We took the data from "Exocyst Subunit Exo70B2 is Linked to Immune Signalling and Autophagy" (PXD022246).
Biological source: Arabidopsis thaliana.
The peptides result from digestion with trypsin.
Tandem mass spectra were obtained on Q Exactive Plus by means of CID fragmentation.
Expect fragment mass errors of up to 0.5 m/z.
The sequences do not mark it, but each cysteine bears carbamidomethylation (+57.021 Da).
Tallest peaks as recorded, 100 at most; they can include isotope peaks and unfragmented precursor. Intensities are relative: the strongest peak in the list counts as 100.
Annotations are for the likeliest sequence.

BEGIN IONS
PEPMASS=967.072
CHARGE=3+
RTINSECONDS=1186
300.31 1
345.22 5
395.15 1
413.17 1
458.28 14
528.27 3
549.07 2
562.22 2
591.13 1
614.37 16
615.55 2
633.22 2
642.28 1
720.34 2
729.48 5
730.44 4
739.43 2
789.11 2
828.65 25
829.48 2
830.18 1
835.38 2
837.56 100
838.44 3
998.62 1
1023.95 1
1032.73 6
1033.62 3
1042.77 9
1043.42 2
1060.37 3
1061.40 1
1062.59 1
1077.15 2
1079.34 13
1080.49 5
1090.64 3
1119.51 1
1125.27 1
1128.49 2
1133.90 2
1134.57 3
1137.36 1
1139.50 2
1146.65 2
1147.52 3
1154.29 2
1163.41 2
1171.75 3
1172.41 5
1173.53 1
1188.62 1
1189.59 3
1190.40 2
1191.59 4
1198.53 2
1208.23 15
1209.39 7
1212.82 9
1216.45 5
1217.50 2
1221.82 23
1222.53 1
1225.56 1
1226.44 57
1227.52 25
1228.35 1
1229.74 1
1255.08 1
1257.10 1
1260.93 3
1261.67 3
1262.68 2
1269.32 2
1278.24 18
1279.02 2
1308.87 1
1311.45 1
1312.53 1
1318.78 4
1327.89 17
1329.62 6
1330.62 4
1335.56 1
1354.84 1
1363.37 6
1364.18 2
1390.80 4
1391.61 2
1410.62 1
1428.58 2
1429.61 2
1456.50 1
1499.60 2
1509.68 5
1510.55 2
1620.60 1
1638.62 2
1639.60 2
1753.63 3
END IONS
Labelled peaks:
m/z 345.22: y3+
m/z 458.28: y4+
m/z 614.37: y6+
m/z 615.55: y6+ 13C
m/z 633.22: b6+
m/z 729.48: y7+
m/z 789.11: y15++
m/z 828.65: y16-H2O++
m/z 835.38: b8+
m/z 837.56: y16++
m/z 1042.77: b19++
m/z 1079.34: b10+
m/z 1080.49: b10+ 13C
m/z 1090.64: y20++
m/z 1133.90: y21++
m/z 1191.59: y22++
m/z 1212.82: b23-H2O++ or b23-NH3++
m/z 1221.82: b23++
m/z 1226.44: b11+
m/z 1227.52: b11+ 13C
m/z 1261.67: y12+
m/z 1262.68: y12+ 13C
m/z 1278.24: b24++
m/z 1327.89: b25++
m/z 1509.68: b14+
m/z 1510.55: b14+ 13C
m/z 1638.62: b15+
m/z 1639.60: b15+ 13C
m/z 1753.63: b16+
Sequences that fit:
#1 APDSFDSDDEFPGEEDNDTSDGVIVAR, 0.99
Modifications: none | Chemical formula: C120H175N31O53 | Matched intensity: 69% | Bonds covered: 16 of 26 | Measured neutral mass: 2898.194 Da